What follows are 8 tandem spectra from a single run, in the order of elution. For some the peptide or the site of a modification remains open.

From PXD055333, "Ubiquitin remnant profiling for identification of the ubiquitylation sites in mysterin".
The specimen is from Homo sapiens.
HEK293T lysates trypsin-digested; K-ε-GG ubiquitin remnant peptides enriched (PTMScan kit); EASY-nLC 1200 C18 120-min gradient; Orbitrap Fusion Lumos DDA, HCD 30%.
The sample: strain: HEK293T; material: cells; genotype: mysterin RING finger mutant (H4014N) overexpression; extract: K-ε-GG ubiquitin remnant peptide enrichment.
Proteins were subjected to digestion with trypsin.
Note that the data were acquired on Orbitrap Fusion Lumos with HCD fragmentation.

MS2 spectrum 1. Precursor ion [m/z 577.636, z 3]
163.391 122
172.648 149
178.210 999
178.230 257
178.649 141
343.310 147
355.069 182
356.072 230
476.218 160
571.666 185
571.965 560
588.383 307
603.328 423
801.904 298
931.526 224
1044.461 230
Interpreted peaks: 571.97 p-NH3³⁺, 588.38 y4, 801.90 y14²⁺, 931.53 y7, 1044.46 b10
Best match: KGDEVDGVDEVAK(gg)KK
Estimated probability: 0.45
Other candidates: KGDEVDGVDEVAKK(gg)K (confidence 0.40)
Too few site-determining ions to place the modification firmly.

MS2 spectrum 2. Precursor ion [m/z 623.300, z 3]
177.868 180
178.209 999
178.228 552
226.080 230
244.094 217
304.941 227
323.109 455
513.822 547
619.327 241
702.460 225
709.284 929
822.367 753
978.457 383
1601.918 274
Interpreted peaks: 226.08 b2-H2O, 244.09 b2, 709.28 y6, 822.37 y7, 978.46 y9
Best match: ENLAYGK(gg)GVLSGEEC(cam)K
Estimated probability: 0.90
Other candidates: none
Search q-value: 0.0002

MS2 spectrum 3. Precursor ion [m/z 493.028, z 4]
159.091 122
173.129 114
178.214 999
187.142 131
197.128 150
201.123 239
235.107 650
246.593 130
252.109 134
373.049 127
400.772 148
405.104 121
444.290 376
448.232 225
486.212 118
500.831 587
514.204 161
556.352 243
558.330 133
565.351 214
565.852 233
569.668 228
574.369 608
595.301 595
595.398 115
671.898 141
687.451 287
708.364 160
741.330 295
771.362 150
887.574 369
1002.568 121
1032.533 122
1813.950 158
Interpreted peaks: 173.13 int LS-CO, 201.12 int LS, 235.11 a2, 252.11 int NH, 400.77 y6²⁺, 444.29 y7²⁺, 486.21 a4, 500.83 y8²⁺, 514.20 b4, 556.35 y9-H2O²⁺, 565.35 y9²⁺, 565.85 y9²⁺ M+1, 569.67 y14³⁺, 574.37 y4, 671.90 y11²⁺, 687.45 y5, 741.33 b6, 887.57 y7
Best match: DFNHINVELSLLGKK(gg)K
Estimated probability: 0.50
Other candidates: DFNHINVELSLLGK(gg)KK (confidence 0.40); DFNHINVELSLLGKKK(gg) (confidence 0.05)
Too few site-determining ions to place the modification firmly.

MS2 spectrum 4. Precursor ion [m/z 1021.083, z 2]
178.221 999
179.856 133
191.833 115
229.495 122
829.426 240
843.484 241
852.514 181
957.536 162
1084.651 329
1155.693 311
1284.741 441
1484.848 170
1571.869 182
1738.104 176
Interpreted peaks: 957.54 b9, 1084.65 y8, 1155.69 y9, 1284.74 y10, 1484.85 y12, 1571.87 y13
Best match: IKDLSTVEALQNLK(gg)NLK
Estimated probability: 0.85
Other candidates: IKDLSTVEALQNLKNLK(gg) (confidence 0.05)
Too few site-determining ions to place the modification firmly.
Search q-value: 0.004

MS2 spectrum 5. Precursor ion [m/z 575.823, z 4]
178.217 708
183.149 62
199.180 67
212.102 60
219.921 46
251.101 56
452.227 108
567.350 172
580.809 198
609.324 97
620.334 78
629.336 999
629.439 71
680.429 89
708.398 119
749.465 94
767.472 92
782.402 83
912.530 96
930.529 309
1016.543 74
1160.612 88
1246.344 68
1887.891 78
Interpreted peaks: 251.10 int SY, 567.35 b5, 580.81 y10²⁺, 620.33 y11-H2O²⁺, 629.34 y11²⁺, 680.43 b6, 767.47 b7, 930.53 b8, 1160.61 y10
Best match: KPELVISYLPPGMASK(gg)INTK
Estimated probability: 0.85
Other candidates: KPELVISYLPPGMASKINTK(gg) (confidence 0.05)
Too few site-determining ions to place the modification firmly.
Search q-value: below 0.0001

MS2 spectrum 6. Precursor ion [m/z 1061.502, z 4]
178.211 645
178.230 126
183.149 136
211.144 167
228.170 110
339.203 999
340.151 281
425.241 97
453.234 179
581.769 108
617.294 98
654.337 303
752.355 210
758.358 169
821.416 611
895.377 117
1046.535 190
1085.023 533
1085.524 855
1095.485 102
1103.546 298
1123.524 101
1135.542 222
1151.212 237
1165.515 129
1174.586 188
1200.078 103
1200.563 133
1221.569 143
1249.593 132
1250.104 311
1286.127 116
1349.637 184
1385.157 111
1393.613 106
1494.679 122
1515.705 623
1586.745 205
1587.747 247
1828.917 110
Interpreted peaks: 183.15 int PL-CO, 211.14 int PL, 339.20 int PLQ, 340.15 b3, 425.24 a4, 453.23 b4, 654.34 int PGWK(gg)A, 758.36 y14²⁺, 821.42 y7, 1046.54 y9, 1085.02 y19²⁺, 1085.52 y10-H2O, 1103.55 y10, 1135.54 y20²⁺, 1174.59 y11, 1200.08 y21²⁺, 1200.56 b12-H2O, 1221.57 y35³⁺, 1249.59 y22²⁺, 1250.10 y22²⁺ M+1, 1515.71 y14, 1586.75 y15, 1587.75 y15 M+1
Best match: (ac)-AEPLQPDPGAAEDAAAQAVETPGWK(gg)APEDAGPQPGSYEIR
Estimated probability: 0.90
Other candidates: none
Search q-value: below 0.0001

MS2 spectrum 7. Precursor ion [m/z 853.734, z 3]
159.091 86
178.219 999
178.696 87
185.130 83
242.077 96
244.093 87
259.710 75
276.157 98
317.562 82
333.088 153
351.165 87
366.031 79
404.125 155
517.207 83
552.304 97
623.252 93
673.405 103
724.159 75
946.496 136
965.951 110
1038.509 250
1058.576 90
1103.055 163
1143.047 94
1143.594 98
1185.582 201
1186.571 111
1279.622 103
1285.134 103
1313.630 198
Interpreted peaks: 276.16 y2, 333.09 b3, 404.13 b4, 517.21 b5, 552.30 y4, 1038.51 y9, 1185.58 y10, 1313.63 y11
Best match: DC(cam)GAILENMK(gg)QFSEAAQLYEK
Estimated probability: 0.90
Other candidates: none
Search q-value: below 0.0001

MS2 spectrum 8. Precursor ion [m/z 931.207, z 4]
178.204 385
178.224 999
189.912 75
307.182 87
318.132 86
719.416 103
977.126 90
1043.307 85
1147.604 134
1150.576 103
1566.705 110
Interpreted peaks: 318.13 b3, 719.42 y6, 1147.60 y9, 1150.58 y20²⁺, 1566.71 b14
Best match: SETMC(cam)LAQLFLQSGTAYEC(cam)LSALGEK(gg)GLVQFR
Estimated probability: 0.60
Other candidates: none